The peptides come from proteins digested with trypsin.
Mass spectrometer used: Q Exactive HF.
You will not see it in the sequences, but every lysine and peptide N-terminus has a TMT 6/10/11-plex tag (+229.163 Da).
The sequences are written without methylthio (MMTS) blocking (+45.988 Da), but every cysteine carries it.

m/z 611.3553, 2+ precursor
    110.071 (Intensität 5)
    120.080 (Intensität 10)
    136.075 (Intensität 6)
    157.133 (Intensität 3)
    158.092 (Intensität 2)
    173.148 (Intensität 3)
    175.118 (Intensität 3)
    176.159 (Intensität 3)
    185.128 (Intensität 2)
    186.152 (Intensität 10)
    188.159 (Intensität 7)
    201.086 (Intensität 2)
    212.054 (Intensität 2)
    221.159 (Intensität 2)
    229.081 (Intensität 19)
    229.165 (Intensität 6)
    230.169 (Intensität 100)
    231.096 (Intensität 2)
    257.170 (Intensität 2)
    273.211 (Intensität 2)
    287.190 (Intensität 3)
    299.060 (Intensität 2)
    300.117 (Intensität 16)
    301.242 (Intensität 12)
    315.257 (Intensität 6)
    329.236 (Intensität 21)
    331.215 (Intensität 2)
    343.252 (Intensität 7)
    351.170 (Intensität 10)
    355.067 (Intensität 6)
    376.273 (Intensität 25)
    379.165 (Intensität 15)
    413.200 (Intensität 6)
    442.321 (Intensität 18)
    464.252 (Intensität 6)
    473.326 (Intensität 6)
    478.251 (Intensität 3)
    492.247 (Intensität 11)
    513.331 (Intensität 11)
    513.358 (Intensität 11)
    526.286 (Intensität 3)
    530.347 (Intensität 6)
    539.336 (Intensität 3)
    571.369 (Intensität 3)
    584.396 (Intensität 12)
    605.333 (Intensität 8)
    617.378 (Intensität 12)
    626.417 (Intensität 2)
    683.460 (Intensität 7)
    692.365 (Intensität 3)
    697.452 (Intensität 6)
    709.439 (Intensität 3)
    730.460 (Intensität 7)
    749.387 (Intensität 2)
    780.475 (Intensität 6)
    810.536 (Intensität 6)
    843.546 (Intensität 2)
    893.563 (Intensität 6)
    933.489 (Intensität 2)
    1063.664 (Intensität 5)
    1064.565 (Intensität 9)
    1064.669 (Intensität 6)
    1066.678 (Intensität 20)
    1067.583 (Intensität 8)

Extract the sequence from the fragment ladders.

Precursor record: m/z 611.3553 | charge 2+ | neutral mass 1220.696 Da.

With water plus a proton (19.018) as the starting point, the y ladder from the C-terminus reads:
y1 376.273: +357.255 = K(+229.16)
y2 473.326: +97.053 = P
y3 530.347: +57.021 = G
y4 617.378: +87.031 = S
y5 730.460: +113.082 = L/I
y6 843.546: +113.086 = L/I
MH+ minus the last y ion: 378.16 = C(+45.99) with the terminal +229.16

b ladder from the N-terminus, baseline proton = 1.007:
b1 379.165: +378.158 = C(+45.99) with the terminal +229.16
b2 492.247: +113.082 = L/I
b3 605.333: +113.086 = L/I
b4 692.365: +87.032 = S
b5 749.387: +57.022 = G
Step from the final b ion to the whole peptide (MH+ - H2O): 454.31 = maybe K(+229.16) + P; order not shown

Calculated mass 1220.703 Da; matched peptide CLLSGPK. Telling L from I takes more than these masses.

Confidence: almost certain, 99%
Explained peaks: 230.169: whole tag, 376.273: y1, 379.165: b1, 617.378: y4, 492.247: b2, 351.170: a1, 605.333: b3, 730.460: y5, 473.326: y2, 464.252: a2, 530.347: y3, 692.365: b4, 749.387: b5, 843.546: y6